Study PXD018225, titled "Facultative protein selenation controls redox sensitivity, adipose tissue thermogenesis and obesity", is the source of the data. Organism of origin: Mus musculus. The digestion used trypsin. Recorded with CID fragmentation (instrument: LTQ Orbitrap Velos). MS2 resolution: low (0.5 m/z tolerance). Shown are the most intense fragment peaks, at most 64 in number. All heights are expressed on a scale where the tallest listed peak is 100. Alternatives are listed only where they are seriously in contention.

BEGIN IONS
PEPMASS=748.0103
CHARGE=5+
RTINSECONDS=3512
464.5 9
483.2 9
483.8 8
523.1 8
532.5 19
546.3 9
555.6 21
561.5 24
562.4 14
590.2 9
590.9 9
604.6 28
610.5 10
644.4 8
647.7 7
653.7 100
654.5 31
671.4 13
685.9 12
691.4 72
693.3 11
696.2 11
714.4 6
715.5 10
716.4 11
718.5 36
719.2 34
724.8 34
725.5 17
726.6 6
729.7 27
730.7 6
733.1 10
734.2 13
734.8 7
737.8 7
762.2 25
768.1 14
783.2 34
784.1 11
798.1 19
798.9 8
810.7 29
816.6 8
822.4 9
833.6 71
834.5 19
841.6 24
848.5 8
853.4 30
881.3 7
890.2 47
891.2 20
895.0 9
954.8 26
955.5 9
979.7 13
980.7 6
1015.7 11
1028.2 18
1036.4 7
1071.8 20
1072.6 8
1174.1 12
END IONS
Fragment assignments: {"y5": 546.3, "y6": 693.3, "y7": 822.4, "y10²⁺": 718.5, "y13²⁺": 890.2, "y14²⁺": 954.8, "y15²⁺": 1028.2, "y16²⁺": 1071.8, "b9²⁺": 696.2, "b11²⁺": 798.1, "b12²⁺": 841.6, "b14²⁺": 979.7, "b14³⁺": 653.7, "b15²⁺": 1036.4, "b15³⁺": 691.4, "b19³⁺": 853.4, "b4-H2O": 848.5, "b16³⁺ or b10²⁺": 724.8, "y11²⁺ or y18³⁺": 783.2, "y12²⁺ or y20-H2O³⁺": 833.6}
Possible peptides:
1. [TMT6plex]-AAHK[TMT6plex]QEPGLGFSFELTEQQK[TMT6plex]EFQATAR: 99%
PTMs: a TMT 6/10/11-plex tag on the N-terminus, a TMT 6/10/11-plex tag on K4 and a TMT 6/10/11-plex tag on K20
Chemical formula: C159[13C]12H266N41[15N]3O49
Precursor error: +4.3 ppm
Explained intensity: 50%
Bond coverage: 11 of 26
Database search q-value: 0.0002
Source protein: Medium-chain specific acyl-CoA dehydrogenase, mitochondrial (Acadm, P45952)
Species: Mus musculus
Precursor neutral mass: 3735.015 Da
Stretches of unproven order: A1-L9, G10-F11, T16-E17, Q23-R27